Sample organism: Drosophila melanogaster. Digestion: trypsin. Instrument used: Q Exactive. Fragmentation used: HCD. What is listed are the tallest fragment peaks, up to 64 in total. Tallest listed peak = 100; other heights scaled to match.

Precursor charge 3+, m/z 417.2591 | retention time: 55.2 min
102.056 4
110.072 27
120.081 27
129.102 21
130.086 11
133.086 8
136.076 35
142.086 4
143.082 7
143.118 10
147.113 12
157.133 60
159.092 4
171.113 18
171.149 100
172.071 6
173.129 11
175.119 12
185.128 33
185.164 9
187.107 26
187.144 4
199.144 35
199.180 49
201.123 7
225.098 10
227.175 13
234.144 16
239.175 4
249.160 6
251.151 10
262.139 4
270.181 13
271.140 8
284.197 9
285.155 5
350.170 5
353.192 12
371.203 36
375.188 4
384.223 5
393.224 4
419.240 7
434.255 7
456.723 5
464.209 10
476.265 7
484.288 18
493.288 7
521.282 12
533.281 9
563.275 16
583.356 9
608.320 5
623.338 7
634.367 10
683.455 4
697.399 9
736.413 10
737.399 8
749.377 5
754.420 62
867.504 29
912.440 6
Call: VVALIGNVLHSK
Estimated confidence: firm, 99%
Error: +0.1 ppm | Matched intensity: 69% | Bonds covered: 10 of 11 | Residues whose order the peaks leave open: none
Interpreted peaks: imm H at 110.072; y_1-H2O at 129.102; y_1-NH3 at 130.086; VA-CO internal at 143.118; y_1 at 147.113; AL-CO internal at 157.133; VA internal at 171.113; a_2 at 171.149; GN internal at 172.071; AL internal at 185.128; b_2 at 199.144; LI-CO internal at 199.180; HS internal at 225.098; LI internal at 227.175; y_2 at 234.144; LH internal at 251.151; b_3 at 270.181; GNV internal at 271.140; VAL internal at 284.197; IGN internal at 285.155; y_3-H2O at 353.192; y_3 at 371.203; IGNV internal at 384.223; y_8^2+ at 434.255; y_4 at 484.288; y_5 at 583.356; y_6 at 697.399; y_7-H2O at 736.413; y_7-NH3 at 737.399; y_7 at 754.420; y_8 at 867.504